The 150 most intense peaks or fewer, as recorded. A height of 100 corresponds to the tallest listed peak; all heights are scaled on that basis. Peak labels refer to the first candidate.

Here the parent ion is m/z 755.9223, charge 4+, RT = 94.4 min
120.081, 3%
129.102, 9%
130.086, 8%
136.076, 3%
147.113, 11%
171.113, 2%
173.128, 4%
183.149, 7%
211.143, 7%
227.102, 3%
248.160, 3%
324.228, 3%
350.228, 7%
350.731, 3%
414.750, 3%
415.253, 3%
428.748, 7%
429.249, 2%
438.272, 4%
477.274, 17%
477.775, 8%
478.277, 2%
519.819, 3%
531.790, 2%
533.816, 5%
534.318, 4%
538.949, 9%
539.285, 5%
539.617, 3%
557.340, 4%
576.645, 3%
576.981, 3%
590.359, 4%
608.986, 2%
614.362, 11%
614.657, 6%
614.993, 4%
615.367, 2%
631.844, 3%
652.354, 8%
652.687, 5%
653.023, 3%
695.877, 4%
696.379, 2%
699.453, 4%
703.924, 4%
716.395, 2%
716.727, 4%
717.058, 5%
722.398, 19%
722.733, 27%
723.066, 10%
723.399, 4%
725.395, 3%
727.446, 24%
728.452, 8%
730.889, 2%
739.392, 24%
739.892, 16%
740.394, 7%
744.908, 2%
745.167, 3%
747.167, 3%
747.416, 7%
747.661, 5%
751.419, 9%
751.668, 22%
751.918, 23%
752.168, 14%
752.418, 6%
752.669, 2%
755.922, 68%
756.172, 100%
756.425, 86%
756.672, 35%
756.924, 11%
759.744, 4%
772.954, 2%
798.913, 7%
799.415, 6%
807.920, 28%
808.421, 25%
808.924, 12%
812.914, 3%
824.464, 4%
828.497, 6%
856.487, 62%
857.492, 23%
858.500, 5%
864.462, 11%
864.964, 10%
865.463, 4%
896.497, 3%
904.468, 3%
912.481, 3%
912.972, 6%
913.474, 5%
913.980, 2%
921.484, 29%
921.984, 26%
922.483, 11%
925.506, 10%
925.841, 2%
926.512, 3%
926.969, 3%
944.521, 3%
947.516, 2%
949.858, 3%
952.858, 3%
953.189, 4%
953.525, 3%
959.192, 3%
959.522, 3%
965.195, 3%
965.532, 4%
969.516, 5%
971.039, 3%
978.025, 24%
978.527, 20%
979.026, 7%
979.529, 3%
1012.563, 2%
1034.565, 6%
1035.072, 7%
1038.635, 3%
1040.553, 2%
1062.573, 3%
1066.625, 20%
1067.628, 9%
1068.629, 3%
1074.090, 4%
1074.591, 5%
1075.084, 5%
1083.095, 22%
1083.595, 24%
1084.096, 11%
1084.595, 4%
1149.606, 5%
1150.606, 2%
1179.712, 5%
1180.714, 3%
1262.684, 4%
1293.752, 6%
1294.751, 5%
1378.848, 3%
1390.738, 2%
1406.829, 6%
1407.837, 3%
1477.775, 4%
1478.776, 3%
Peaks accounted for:
y1 +K 147.11
y2 +T 248.16
y6 725.40
y7 +V 824.46
y8 +T 925.51
y9 +H 1062.57
y9++ 531.79
y10 +S 1149.61
y11 +L 1262.68
y11++ 631.84
y12 +Q 1390.74
y12++ 695.88
y13 +S 1477.78
y13++ 739.39
y14++ +H 807.92
y14+++ 538.95
y15++ +L 864.46
y15+++ 576.65
y16++ +N 921.48
y16+++ 614.66
y17++ +L 978.03
y17+++ 652.35
y18++ +L 1034.57
y19++ +P 1083.10
y19+++ 722.40
b5 557.34
b6 +G 614.36
b7 +L 727.45
b8 +E 856.49
b8++ 428.75
b9++ +P 477.27
b10 +L 1066.63
b10++ 533.82
b11 +L 1179.71
b11++ 590.36
b12 +N 1293.75
b13 +L 1406.83
b13++ 703.92
y1-H2O 129.10
y1-NH3 130.09
y14-H2O++ 798.91
y16-H2O++ 912.48
y16-NH3++ 912.97
y17-NH3++ 969.52
y19-H2O++ 1074.09
a2 173.13
a7 699.45
a8 828.50
a10 1038.64
a13 1378.85
precursor-H2O++++ 751.42
precursor-NH3++++ 751.67
precursor++++ 755.92
int. IG 171.11
int. PL-CO 183.15
int. PL 211.14
int. EP 227.10
int. PLL 324.23
int. PLLN 438.27
int. LNLH 478.28
immonium Y 136.08
b8++ isotope 429.25
b9++ isotope 477.78
b10++ isotope 534.32
y14+++ isotope 539.29
y14+++ 2nd isotope 539.62
y15+++ isotope 576.98
y16+++ isotope 614.99
b6 isotope 615.37
y17+++ isotope 652.69
y17+++ 2nd isotope 653.02
y12++ isotope 696.38
y19+++ isotope 722.73
y19+++ 2nd isotope 723.07
y19+++ 3rd isotope 723.40
b7 isotope 728.45
y13++ isotope 739.89
y13++ 2nd isotope 740.39
precursor-NH3++++ isotope 751.92
precursor-NH3++++ 2nd isotope 752.17
precursor-NH3++++ 3rd isotope 752.42
precursor++++ isotope 756.17
precursor++++ 2nd isotope 756.43
precursor++++ 3rd isotope 756.67
y14-H2O++ isotope 799.42
y14++ isotope 808.42
y14++ 2nd isotope 808.92
b8 isotope 857.49
b8 2nd isotope 858.50
y15++ isotope 864.96
y15++ 2nd isotope 865.46
y16-NH3++ isotope 913.47
y16-NH3++ 2nd isotope 913.98
y16++ isotope 921.98
y16++ 2nd isotope 922.48
y8 isotope 926.51
y17++ isotope 978.53
y17++ 2nd isotope 979.03
y17++ 3rd isotope 979.53
y18++ isotope 1035.07
b10 isotope 1067.63
b10 2nd isotope 1068.63
y19-H2O++ isotope 1074.59
y19-H2O++ 2nd isotope 1075.08
y19++ isotope 1083.60
y19++ 2nd isotope 1084.10
y19++ 3rd isotope 1084.60
y10 isotope 1150.61
b11 isotope 1180.71
b12 isotope 1294.75
b13 isotope 1407.84
y13 isotope 1478.78
ID: SLRSIGLEPLLNLHSQLSHTVRAYSTK
Est. probability: 99%
PTMs: none | Cleavages seen: 19 of 26 | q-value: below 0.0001 | Source protein: ATPase family AAA domain-containing protein 2-like isoform X1 (LOC113497829, A0A7E5VYJ1) | Species: Trichoplusia ni | Precursor neutral mass: 3019.660 Da

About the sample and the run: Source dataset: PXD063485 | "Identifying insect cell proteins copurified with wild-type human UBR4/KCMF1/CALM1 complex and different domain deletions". Sample from Trichoplusia ni. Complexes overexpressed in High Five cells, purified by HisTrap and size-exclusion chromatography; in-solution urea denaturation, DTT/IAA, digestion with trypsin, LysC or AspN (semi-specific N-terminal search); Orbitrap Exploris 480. Conditions of this sample: strain: High Five cells; material: purified recombinant human UBR4/KCMF1/CALM1 complex with copurified insect proteins; extract: HisTrap affinity and size-exclusion purification. Digestion was done with trypsin. Fragment spectra were generated by HCD and measured on Orbitrap Exploris 480.